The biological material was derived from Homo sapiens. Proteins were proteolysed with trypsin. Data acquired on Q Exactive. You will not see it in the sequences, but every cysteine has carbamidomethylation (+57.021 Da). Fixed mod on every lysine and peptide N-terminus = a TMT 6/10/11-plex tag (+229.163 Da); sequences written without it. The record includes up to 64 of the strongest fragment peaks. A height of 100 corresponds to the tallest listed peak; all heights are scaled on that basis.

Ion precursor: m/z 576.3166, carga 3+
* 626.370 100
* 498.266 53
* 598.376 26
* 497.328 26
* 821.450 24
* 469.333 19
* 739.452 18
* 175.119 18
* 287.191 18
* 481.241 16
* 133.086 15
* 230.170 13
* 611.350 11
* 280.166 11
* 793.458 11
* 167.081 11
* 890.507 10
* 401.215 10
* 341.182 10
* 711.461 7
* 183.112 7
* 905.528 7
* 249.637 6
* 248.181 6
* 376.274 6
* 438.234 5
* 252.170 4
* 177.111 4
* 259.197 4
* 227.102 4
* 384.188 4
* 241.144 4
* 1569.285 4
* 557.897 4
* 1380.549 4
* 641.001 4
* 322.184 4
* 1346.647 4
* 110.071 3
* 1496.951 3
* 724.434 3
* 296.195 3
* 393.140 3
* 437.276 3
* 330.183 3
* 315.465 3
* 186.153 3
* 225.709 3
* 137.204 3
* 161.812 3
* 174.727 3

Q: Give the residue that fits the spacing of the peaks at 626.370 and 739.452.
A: The observed gap, 113.082, agrees with the residue mass of leucine or isoleucine (L/I), 113.084.

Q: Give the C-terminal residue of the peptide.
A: Arginine, R.

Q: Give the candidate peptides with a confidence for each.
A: GPLELPS(ph)IIPPER [very strong, 99%]

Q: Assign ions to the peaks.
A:
mz,ion
175.12,y1
401.22,y3
498.27,y4
249.64,y4(2+)
611.35,y5
724.43,y6
287.19,b1
497.33,b3
626.37,b4
739.45,b5
384.19,y3-17
481.24,y4-17
793.46,y7-98
890.51,y8-98
905.53,b7-98
259.20,a1
469.33,a3
598.38,a4
711.46,a5
227.10,internal PE
230.17,cleaved tag

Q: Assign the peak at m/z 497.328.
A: m/z 497.328 is identified as b3, representing the first 3 residues (GPL), charge 1+.

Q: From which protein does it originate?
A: Transmembrane protein 92 (TMEM92, Q6UXU6), residues 96 to 108.

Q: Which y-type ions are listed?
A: y1, y3, y4, y5 and y6.

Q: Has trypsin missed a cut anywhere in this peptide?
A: None.